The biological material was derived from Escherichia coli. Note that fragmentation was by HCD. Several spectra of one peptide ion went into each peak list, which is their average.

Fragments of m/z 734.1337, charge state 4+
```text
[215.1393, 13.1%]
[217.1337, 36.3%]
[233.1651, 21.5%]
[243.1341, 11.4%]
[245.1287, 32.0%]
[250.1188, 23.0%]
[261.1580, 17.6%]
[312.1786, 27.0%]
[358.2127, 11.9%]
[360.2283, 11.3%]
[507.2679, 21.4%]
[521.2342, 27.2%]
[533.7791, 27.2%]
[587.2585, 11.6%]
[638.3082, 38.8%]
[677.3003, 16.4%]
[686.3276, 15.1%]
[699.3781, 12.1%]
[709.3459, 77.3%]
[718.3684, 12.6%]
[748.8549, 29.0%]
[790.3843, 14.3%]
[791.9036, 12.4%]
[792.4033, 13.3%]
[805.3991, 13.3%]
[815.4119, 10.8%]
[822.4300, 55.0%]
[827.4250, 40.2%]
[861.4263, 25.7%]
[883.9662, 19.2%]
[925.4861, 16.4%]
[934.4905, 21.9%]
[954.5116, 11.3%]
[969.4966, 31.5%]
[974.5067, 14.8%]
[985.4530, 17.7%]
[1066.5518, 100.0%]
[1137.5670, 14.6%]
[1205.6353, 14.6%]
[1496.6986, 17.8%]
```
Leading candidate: NYKDPNHKPELVFALTPFLAMNAFR (confidence 0.90)
Mods: none
Formula: C137H205N35O35S
Theoretical neutral mass: 2932.5058 Da
Matched intensity: 75%
Cleavages seen: 11 of 24
Source protein: Mannose-6-phosphate isomerase (manA, P00946)
Protein's organism: Escherichia coli
Fragment assignments:
215.1393  internal LT
217.1337  internal PF-CO
233.1651  internal FL-CO
243.1341  internal EL
245.1287  internal PF
250.1188  a2
261.1580  internal FL
358.2127  internal PFL
360.2283  internal LVF
507.2679  y4
521.2342  b4
533.7791  y9^2
638.3082  y5
709.3459  y6
718.3684  b12^2
791.9036  b13^2
792.4033  b13^2 iso1
805.3991  y7-NH3
822.4300  y7
827.4250  b14^2
883.9662  b15^2
925.4861  b16-H2O^2
934.4905  b16^2
969.4966  y8
974.5067  b17-NH3^2
1066.5518  y9